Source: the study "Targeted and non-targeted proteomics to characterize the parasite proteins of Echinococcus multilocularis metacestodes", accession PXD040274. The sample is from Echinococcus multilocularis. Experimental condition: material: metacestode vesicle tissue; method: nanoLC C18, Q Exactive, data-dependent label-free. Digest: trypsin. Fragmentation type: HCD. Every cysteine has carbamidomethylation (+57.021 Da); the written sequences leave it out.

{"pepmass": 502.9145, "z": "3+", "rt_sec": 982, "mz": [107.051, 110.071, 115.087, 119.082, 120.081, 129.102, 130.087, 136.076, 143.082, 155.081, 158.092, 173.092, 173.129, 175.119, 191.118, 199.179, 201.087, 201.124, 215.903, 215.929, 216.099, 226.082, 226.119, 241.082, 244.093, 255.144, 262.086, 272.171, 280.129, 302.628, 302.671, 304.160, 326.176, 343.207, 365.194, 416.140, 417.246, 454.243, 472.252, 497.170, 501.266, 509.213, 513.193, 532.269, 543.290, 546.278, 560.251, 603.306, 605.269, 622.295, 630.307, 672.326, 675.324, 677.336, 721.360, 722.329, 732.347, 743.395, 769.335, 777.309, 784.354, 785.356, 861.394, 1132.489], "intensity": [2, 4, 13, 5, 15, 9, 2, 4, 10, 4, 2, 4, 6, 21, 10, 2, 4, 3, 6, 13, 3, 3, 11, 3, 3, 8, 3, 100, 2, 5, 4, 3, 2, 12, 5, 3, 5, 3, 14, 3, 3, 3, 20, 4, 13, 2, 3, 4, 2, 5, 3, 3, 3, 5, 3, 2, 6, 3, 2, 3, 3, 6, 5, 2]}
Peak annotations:
m/z 110.071: immonium H
m/z 158.092: y1-NH3
m/z 173.092: internal EA-CO
m/z 175.119: y1
m/z 201.087: internal EA
m/z 216.099: internal NE-CO
m/z 226.082: internal NE-H2O
m/z 244.093: internal NE
m/z 255.144: y2-NH3
m/z 272.171: y2
m/z 343.207: y3
m/z 365.194: b3
m/z 454.243: y4-H2O
m/z 472.252: y4
m/z 509.213: internal NHQE
m/z 543.290: y5
m/z 605.269: b5-NH3
m/z 622.295: b5
m/z 672.326: y6
m/z 721.360: b6
Peptide call: INHQEVNEAEAPR (near certain, 99%)
Mods: none
Precursor error: -0.4 ppm
Cleavages seen: 9 of 12
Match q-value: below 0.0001
Precursor neutral mass: 1505.722 Da